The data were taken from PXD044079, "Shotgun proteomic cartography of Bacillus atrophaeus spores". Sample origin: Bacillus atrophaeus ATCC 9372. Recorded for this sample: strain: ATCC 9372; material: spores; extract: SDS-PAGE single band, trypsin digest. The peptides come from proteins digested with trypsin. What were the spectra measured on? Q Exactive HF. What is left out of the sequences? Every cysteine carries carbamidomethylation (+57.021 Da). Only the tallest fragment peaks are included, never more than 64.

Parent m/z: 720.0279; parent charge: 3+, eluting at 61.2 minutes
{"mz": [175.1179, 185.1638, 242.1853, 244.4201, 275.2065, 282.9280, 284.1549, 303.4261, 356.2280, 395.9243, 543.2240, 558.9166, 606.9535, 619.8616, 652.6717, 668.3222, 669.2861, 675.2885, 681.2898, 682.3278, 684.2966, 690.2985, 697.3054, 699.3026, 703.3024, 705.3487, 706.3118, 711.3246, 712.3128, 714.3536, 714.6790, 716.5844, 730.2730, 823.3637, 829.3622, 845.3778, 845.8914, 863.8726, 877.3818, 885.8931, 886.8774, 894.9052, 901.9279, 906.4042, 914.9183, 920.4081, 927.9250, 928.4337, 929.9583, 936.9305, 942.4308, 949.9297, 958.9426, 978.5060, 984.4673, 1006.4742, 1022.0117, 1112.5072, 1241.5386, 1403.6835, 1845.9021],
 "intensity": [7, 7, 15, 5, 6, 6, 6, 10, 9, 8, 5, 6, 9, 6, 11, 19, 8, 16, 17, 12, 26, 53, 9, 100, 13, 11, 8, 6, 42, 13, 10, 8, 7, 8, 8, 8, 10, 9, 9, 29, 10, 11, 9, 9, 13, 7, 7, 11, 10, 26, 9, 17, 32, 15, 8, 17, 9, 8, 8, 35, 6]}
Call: LKNINMTMINNTNTELKK and a calcium ion in place of two protons (+37.947 Da), position not fixed by the fragments, 0.40
Precursor neutral mass: 2157.062 Da
Explained peaks: b2 242.1853, y2 275.2065, b3 356.2280, y17^3 682.3278, parent-17^3 714.3536, y14^2 845.3778, b15-17^2 877.3818, b15^2 885.8931, y15^2 901.9279, b16^2 942.4308, y16-18^2 949.9297, y16^2 958.9426, b17^2 1006.4742